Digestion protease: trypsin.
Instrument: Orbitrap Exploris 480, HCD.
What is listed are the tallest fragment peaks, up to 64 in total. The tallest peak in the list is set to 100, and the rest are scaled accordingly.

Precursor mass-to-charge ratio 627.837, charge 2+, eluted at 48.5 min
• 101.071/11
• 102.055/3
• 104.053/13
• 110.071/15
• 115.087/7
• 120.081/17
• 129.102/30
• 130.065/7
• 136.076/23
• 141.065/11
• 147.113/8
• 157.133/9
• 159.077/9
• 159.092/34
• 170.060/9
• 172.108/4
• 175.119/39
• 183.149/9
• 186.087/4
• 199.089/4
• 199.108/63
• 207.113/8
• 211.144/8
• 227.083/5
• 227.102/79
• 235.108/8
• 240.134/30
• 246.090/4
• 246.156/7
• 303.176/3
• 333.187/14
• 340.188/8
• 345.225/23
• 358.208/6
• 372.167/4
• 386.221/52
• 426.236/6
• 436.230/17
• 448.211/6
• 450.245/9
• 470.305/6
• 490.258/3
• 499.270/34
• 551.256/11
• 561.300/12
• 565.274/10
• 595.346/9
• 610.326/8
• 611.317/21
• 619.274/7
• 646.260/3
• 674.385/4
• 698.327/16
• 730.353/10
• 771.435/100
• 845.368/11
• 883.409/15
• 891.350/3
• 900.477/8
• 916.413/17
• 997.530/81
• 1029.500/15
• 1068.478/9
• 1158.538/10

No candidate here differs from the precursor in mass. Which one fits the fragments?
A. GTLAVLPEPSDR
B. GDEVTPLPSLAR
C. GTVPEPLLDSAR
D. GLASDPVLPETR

Answer: C
b and y ions matched to peaks: 2 for A, 2 for B, 12 for C and 1 for D.

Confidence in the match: 0.99
Ions assigned: Imm-E at 102.06, b2-H2O at 141.07, b2 at 159.08, y1 at 175.12, b3-H2O at 240.13, y2 at 246.16, y3 at 333.19, int EPL at 340.19, y7++ at 386.22, y4 at 448.21, y9-H2O++ at 490.26, y9++ at 499.27, y5 at 561.30, y6 at 674.39, y7 at 771.44, y8 at 900.48, y9 at 997.53